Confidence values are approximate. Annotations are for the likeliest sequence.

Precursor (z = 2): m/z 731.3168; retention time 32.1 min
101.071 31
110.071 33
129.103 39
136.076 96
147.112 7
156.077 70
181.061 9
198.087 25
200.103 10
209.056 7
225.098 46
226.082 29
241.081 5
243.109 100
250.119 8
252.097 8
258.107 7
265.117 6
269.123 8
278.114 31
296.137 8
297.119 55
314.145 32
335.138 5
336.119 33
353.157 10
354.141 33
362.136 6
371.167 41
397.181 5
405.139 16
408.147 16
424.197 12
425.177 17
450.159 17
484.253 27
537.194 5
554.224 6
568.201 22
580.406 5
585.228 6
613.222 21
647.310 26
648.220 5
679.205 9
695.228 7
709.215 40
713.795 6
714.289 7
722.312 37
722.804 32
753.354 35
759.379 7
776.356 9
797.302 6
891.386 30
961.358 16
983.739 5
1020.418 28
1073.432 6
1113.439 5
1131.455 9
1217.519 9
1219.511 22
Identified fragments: 156.077 = y1 +H; 371.167 = y3 +QS; 484.253 = y4 +I; 647.310 = y5 +Y; 776.356 = y6 +E; 891.386 = y7 +D; 1020.418 = y8 +E; 243.109 = b2 +QN; 314.145 = b3 +A; 1219.511 = b10; 353.157 = y3-18; 354.141 = y3-17; 1131.455 = y9-17; 225.098 = b2-18; 226.082 = b2-17; 296.137 = b3-18; 297.119 = b3-17; 424.197 = b4-18; 425.177 = b4-17; 554.224 = b5-17; 797.302 = b7-18; 961.358 = b8-17; 101.071 = a1; 722.312 = p-18^2+; 722.804 = p-17^2+; 200.103 = int(AQ); 258.107 = int(QE); 110.071 = Imm-H; 136.076 = Imm-Y
Best match: QNAQEDEYIQSH (confidence 0.99)
Error: +1.5 ppm
Share of listed intensity explained: 66%
Species: Homo sapiens
Precursor neutral mass: 1460.619 Da

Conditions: The biological source of the sample is Homo sapiens. Recorded for this sample: material: peripheral blood mononuclear cell nuclear extract; treatment: none (nuclear proteome); extract: nuclear extract, FASP digest; method: label-free, SAX fractionation; fraction: SAX pH 6. Note that fragmentation was by HCD.